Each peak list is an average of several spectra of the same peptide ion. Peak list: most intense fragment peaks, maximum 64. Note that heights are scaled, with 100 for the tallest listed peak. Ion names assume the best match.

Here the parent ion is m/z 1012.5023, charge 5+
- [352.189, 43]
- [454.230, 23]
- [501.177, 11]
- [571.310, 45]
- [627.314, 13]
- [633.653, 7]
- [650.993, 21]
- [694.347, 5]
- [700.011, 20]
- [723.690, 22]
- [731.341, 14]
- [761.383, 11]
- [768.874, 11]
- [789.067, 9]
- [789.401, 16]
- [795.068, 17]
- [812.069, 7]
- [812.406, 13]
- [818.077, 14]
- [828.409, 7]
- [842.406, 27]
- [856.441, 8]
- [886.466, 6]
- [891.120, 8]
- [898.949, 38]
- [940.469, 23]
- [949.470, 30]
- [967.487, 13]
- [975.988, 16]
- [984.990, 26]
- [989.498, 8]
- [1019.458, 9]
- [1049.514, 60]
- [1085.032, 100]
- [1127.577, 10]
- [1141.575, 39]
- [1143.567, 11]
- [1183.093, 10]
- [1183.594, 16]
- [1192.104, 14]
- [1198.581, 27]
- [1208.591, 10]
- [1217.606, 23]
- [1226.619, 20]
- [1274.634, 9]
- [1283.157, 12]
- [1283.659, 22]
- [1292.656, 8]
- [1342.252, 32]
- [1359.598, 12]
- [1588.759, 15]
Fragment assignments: 571.31 is y5; 731.34 is y6 +C[+57.0215]; 1143.57 is b10; 768.87 is b14^2; 842.41 is b15^2 +F; 898.95 is b16^2 +L; 949.47 is b17^2 +T; 984.99 is b18^2 +A; 1049.51 is b19^2 +E; 700.01 is b19^3; 1085.03 is b20^2 +A; 723.69 is b20^3; 1141.58 is b21^2 +L; 761.38 is b21^3; 1192.10 is b22^2 +T; 795.07 is b22^3; 940.47 is b17-H2O^2; 975.99 is b18-H2O^2; 1183.09 is b22-H2O^2; 1226.62 is b23-H2O^2; 1283.16 is b24-H2O^2; 454.23 is int PNEL; 501.18 is int C[+57.0215]PNE; 1183.59 is b22-H2O^2+i; 1283.66 is b24-H2O^2+i
Best candidate: LSAC[+57.0215]HNVLFTGHQAFLTAEALTSISQTTLQN[+0.9840]LSNLEKGETC[+57.0215]PNELV
Conf.: weak, 50%
Close rivals: LSAC[+57.0215]HNVLFTGHQAFLTAEALTSISQTTLQNLSN[+0.9840]LEKGETC[+57.0215]PNELV (weak, 40%)
Source protein: D-lactate dehydrogenase (ldhA, P52643)
Location: 284-329

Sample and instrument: Species: Escherichia coli. Fragmentation by HCD.